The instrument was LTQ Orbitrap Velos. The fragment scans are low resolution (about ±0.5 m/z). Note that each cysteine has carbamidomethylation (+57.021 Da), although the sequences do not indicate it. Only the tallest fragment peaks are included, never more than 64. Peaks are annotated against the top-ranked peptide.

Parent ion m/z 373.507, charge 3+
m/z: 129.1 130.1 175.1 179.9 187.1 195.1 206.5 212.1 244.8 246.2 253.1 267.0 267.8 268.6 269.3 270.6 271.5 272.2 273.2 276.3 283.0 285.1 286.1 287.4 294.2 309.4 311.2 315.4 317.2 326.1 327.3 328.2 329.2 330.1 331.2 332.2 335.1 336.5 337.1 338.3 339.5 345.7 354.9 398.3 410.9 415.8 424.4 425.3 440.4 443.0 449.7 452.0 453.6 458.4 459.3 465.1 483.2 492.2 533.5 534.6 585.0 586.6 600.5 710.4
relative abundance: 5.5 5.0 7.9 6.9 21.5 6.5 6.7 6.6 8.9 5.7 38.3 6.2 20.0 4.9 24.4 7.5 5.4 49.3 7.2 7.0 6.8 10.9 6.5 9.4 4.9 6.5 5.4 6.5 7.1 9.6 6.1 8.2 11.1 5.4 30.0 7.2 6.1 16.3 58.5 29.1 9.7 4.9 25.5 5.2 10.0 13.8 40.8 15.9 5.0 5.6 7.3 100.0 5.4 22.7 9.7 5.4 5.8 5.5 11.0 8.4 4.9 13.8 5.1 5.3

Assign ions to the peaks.
175.1 [y1] | 331.2 [y2] | 586.6 [y5] | 253.1 [b2] | 328.2 [y6-H3PO4++] | 329.2 [b6-H2O++]

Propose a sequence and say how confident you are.
AT(+79.97)LS(+79.97)AALRR
Match probability: 0.95

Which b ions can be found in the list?
b2.

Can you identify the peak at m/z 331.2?
The peak at m/z 331.2 is y2: the last 2 residues (RR), charge 1+.